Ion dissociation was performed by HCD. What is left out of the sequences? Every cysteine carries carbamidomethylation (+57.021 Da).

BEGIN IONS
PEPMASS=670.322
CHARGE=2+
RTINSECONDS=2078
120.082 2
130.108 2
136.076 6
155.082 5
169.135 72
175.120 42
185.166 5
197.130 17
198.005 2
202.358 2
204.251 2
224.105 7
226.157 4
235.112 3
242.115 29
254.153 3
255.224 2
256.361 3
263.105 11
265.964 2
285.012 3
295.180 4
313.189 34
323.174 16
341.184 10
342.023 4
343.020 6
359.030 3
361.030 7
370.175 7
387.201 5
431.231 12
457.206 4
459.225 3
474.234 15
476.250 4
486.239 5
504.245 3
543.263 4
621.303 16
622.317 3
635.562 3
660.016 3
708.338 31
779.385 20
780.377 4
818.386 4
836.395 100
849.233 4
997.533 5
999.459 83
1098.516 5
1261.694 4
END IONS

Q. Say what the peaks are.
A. 175.120 y1; 387.201 y3; 474.234 y4; 621.303 y5; 708.338 y6; 836.395 y8; 999.459 y9; 242.115 b3; 341.184 b4; 504.245 b5; 370.175 y3-NH3; 457.206 y4-NH3; 818.386 y8-H2O; 224.105 b3-H2O; 323.174 b4-H2O; 486.239 b5-H2O; 543.263 b6-H2O; 313.189 a4; 476.250 a5; 155.082 int. GP; 169.135 int. PV-CO; 197.130 int. PV; 254.153 int. GPV; 120.082 imm(F); 136.076 imm(Y)

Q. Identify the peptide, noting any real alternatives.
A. SGPVYGASFSPDR - 0.99

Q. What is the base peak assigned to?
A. m/z 836.395 is assigned as y8, that is, the last 8 residues (GASFSPDR), charge 1+.

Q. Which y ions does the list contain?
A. y1, y3, y4, y5, y6, y8 and y9.